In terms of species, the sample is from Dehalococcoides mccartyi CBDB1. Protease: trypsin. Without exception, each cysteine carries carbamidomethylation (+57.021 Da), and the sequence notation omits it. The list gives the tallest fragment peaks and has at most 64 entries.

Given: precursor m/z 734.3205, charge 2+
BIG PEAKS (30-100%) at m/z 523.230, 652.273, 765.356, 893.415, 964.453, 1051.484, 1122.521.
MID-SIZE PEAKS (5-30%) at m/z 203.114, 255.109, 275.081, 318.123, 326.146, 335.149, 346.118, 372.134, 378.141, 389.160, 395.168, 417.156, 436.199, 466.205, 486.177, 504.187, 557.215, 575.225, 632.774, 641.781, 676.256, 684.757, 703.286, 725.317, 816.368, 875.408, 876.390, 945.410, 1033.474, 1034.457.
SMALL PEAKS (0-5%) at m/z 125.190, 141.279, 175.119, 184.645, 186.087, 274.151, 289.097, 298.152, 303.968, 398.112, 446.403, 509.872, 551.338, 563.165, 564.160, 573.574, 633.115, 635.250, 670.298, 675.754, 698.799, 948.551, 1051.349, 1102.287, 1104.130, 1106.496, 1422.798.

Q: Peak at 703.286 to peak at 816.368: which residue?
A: Observed 113.082, residue mass 113.084, matched to leucine or isoleucine (L/I).

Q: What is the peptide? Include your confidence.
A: AGGCASAQLESTCR 99%

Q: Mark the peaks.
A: y1 = 175.119, y2 = 335.149, y3 = 436.199, y4 = 523.230, y5 = 652.273, y6 = 765.356, y7 = 893.415, y8 = 964.453, y9 = 1051.484, y10 = 1122.521, y11++ = 641.781, y13++ = 698.799, b3 = 186.087, b4 = 346.118, b5 = 417.156, b6 = 504.187, b7 = 575.225, b8 = 703.286, b9 = 816.368, b10 = 945.410, y2-NH3 = 318.123, y5-NH3 = 635.250, y7-H2O = 875.408, y7-NH3 = 876.390, y9-H2O = 1033.474, y9-NH3 = 1034.457, y11-H2O++ = 632.774, b6-H2O = 486.177, b7-H2O = 557.215, a5 = 389.160, precursor-H2O++ = 725.317, internal GGC = 275.081, internal GCA = 289.097

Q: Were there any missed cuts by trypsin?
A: No.

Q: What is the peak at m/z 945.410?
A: m/z 945.410 is labelled b10, which refers to the first 10 residues (AGGCASAQLE), charge 1+.

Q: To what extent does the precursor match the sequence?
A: The m/z should be 734.3194 in theory, so the error is +1.5 ppm.

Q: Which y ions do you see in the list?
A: y1, y2, y3, y4, y5, y6, y7, y8, y9, y10, y11 and y13.